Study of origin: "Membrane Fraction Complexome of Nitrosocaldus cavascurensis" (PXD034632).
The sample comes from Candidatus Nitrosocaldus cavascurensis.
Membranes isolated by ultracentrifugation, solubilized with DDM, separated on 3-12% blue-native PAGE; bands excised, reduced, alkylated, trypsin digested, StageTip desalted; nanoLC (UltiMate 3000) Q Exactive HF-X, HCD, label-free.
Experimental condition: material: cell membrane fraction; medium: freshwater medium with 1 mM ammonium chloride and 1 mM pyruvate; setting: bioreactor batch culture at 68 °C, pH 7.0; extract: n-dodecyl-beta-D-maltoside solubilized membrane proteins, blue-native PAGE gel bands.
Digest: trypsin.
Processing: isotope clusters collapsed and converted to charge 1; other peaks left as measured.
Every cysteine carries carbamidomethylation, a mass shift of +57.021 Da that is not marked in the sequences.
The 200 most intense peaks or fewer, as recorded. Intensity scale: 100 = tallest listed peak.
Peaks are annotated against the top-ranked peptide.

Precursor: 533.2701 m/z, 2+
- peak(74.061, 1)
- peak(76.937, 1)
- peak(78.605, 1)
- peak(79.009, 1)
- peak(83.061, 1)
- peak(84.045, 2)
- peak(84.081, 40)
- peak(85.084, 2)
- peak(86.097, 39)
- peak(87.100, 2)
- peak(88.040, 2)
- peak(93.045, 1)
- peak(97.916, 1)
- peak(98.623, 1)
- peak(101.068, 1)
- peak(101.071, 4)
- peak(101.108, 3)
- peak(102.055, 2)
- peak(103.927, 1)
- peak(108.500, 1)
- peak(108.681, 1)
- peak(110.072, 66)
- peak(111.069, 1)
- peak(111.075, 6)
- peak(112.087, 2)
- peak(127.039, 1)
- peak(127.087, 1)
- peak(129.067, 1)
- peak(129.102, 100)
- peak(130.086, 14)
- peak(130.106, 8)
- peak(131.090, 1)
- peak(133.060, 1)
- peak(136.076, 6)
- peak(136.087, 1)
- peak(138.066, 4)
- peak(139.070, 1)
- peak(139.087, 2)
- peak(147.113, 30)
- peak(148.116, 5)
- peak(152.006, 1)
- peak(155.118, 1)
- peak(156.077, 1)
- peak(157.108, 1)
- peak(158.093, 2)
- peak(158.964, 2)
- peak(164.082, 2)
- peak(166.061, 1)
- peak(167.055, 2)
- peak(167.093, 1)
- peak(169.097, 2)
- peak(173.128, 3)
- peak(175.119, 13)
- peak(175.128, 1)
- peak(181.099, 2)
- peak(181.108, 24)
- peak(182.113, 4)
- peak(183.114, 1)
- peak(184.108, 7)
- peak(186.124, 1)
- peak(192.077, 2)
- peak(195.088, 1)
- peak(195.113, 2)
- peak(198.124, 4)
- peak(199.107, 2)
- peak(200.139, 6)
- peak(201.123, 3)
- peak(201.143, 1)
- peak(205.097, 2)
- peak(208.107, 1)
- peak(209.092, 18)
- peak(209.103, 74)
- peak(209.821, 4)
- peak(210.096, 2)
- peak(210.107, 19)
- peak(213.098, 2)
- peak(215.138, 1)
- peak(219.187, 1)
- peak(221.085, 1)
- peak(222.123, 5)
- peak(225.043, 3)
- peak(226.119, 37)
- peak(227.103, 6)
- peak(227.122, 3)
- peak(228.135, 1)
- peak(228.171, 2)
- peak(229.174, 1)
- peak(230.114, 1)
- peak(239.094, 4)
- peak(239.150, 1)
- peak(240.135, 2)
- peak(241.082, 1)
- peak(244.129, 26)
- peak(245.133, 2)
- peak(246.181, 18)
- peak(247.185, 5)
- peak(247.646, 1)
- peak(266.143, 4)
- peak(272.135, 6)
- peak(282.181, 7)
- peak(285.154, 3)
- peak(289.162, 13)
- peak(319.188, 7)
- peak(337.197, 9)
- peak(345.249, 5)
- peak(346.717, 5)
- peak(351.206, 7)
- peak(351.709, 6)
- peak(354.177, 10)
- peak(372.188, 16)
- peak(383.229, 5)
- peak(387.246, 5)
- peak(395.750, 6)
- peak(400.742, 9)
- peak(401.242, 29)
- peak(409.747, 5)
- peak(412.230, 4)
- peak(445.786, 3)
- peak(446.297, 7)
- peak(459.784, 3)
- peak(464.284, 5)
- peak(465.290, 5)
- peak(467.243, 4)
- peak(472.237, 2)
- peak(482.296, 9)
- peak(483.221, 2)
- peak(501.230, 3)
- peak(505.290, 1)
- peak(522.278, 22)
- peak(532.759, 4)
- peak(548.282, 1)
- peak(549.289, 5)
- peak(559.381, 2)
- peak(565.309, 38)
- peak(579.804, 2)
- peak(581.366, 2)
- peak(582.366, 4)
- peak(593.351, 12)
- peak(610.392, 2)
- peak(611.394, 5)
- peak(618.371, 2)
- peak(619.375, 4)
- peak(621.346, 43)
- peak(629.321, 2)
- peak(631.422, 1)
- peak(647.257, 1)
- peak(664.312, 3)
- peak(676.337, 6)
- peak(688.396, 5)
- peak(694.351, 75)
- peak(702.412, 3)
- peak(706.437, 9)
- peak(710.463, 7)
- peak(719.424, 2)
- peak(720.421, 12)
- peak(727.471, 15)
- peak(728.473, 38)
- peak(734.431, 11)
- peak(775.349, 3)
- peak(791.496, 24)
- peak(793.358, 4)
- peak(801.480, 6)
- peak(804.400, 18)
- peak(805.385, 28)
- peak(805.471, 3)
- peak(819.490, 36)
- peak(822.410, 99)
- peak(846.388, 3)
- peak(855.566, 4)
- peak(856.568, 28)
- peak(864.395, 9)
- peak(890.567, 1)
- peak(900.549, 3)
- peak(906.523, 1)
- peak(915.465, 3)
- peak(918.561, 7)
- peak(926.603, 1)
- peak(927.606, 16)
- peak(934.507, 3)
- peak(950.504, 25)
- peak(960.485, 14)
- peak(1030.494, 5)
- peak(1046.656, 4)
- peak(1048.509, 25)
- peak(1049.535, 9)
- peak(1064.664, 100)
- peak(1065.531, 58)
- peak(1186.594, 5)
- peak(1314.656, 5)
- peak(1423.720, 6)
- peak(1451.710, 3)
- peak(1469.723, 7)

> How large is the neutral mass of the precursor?
1064.526 Da. Working: subtract the proton mass 1.00728 from the m/z, then multiply by 2.

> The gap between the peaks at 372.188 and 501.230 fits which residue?
The match is glutamate (E): gap 129.042, residue mass 129.043.

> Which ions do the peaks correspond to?
y1 (175.119) | y2 (289.162) | y4 (565.309) | y5 (694.351) | y6 (822.410) | y7 (950.504) | b2 (244.129) | b3 (372.188) | b4 (501.230) | y1-H2O (157.108) | y1-NH3 (158.093) | y2-NH3 (272.135) | y4-NH3 (548.282) | y5-H2O (676.337) | y6-H2O (804.400) | y6-NH3 (805.385) | y7-NH3²⁺ (467.243) | b2-H2O (226.119) | b2-NH3 (227.103) | b3-H2O (354.177) | b4-H2O (483.221) | a1 (88.040) | precursor (1065.531) | immonium E-H2O (84.045) | immonium K-NH3 (84.081) | immonium L/I (86.097) | immonium Q (101.071) | immonium K (101.108) | immonium E (102.055) | immonium R-NH3 (112.087) | immonium Y (136.076) | immonium K-NH3+i (85.084) | immonium L/I+i (87.100) | b2-H2O+i (227.122) | b2+i (245.133)

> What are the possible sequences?
DKQEYINR
ID confidence: 99%

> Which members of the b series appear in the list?
b2, b3 and b4.

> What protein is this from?
Putative membrane protein (NCAV_0243, A0A2K5AP76), residues 115 to 122.